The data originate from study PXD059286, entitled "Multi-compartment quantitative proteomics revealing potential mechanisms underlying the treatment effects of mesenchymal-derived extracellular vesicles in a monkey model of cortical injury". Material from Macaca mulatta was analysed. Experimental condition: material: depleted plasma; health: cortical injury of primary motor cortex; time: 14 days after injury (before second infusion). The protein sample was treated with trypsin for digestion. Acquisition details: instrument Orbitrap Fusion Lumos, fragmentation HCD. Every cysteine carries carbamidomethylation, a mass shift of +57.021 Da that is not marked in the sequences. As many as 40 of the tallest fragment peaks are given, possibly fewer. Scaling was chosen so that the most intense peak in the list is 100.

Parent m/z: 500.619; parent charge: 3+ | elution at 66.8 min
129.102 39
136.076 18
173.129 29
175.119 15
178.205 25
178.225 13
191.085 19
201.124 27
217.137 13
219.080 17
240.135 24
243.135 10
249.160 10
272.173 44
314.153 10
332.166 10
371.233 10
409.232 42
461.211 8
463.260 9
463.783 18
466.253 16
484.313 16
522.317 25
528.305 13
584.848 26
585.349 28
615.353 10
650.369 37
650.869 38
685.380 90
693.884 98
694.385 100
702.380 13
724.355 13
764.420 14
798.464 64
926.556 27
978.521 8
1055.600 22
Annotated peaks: 136.076 imm(Y), 173.129 a2, 175.119 y1, 191.085 int. SM-CO, 201.124 b2, 219.080 int. SM, 243.135 int. LE, 272.173 y2, 314.153 b3-H2O, 332.166 b3, 371.233 int. LEK, 409.232 y3, 461.211 int. SMLE, 463.783 y7²⁺, 484.313 int. LEKI, 522.317 y4, 528.305 y8²⁺, 584.848 y9²⁺, 585.349 y9²⁺ M+1, 650.369 y10²⁺, 650.869 y10²⁺ M+1, 685.380 y5, 693.884 y11²⁺, 694.385 y11²⁺ M+1, 702.380 b6, 798.464 y6, 926.556 y7, 1055.600 y8
Candidates, best first:
1) ISMLEKIYIHPR	99%
Molecular formula: C69H114N18O17S; Cleavages seen: 11 of 11; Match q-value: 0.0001; Precursor neutral mass: 1498.835 Da; Residues whose order the peaks leave open: none